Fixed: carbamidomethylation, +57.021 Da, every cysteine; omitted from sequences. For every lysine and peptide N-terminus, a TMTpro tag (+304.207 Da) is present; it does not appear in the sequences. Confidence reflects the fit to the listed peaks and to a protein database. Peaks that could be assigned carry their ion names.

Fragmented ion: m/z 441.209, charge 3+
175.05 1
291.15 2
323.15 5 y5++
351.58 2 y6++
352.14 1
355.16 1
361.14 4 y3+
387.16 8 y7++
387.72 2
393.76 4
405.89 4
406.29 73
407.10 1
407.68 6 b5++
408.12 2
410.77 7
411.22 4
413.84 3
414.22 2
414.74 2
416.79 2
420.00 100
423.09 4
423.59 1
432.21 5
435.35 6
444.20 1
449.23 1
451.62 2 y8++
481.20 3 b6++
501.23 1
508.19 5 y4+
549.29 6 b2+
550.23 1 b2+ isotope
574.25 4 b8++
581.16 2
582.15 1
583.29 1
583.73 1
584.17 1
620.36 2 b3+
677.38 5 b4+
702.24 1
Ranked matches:
#1 DEAGHM[Oxidation]GER (99%)
Mods: oxidation on M6
Calculated monoisotopic mass: 1320.6053 Da
Bonds covered: 7 of 8
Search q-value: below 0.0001
Taxon: Streptomyces formicae
Observed mass: 1320.605 Da
Stretches of unproven order: G7-E8

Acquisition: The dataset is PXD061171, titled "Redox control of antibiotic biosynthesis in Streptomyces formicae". The sample was obtained from Streptomyces formicae. Sample conditions: material: whole-cell biomass; medium: SFM agar; time: 5 days growth. The peptides result from digestion with trypsin. Run on Orbitrap Eclipse, fragmented with CID. Fragment masses are of low resolution, good to about 0.5 m/z.